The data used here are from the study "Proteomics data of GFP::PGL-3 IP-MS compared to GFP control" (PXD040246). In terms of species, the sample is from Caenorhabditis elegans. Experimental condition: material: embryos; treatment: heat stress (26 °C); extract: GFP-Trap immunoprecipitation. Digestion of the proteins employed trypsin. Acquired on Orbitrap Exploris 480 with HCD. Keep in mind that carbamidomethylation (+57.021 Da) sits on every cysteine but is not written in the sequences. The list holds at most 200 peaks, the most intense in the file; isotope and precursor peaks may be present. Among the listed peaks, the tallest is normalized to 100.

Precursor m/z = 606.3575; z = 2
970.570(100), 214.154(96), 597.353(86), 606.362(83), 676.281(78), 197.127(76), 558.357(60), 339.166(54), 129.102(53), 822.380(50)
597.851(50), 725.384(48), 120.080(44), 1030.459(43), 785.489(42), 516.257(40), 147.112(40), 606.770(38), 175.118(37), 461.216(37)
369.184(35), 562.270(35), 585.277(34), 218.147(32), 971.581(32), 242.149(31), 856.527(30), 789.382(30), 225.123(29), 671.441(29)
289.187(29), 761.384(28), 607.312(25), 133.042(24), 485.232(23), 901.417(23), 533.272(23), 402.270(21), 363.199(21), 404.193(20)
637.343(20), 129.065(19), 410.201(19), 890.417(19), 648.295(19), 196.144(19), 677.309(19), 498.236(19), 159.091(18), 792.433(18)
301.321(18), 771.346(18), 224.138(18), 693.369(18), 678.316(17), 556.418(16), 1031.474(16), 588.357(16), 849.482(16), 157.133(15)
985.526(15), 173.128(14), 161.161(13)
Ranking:
1. QINANLGVLAAK (secure, 99%)
Modifications: none
Chemical formula: C53H94N16O16
Calculated mass: 1210.7034 Da
Precursor mass error: -2.4 ppm
Explained intensity: 43%
Bond coverage: 9 of 11
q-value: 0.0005
Organism: Caenorhabditis elegans
Measured neutral mass: 1210.700 Da
Order not shown by the fragments: Q1-I2, G7-V8
Identified fragments: [(147.112, "y1+ +K"), (218.147, "y2+ +A"), (289.187, "y3+ +A"), (402.270, "y4+ +L"), (558.357, "y6+ +GV"), (671.441, "y7+ +L"), (785.489, "y8+ +N"), (856.527, "y9+ +A"), (970.570, "y10+ +N"), (242.149, "b2+ +QI"), (129.102, "y1-H2O+"), (224.138, "b2-H2O+"), (225.123, "b2-NH3+"), (339.166, "b3-NH3+"), (410.201, "b4-NH3+"), (637.343, "b6-NH3+"), (693.369, "b7-H2O+"), (792.433, "b8-H2O+"), (214.154, "a2+"), (597.353, "precursor-H2O++"), (597.851, "precursor-H2O++ iso1"), (971.581, "y10+ iso1")]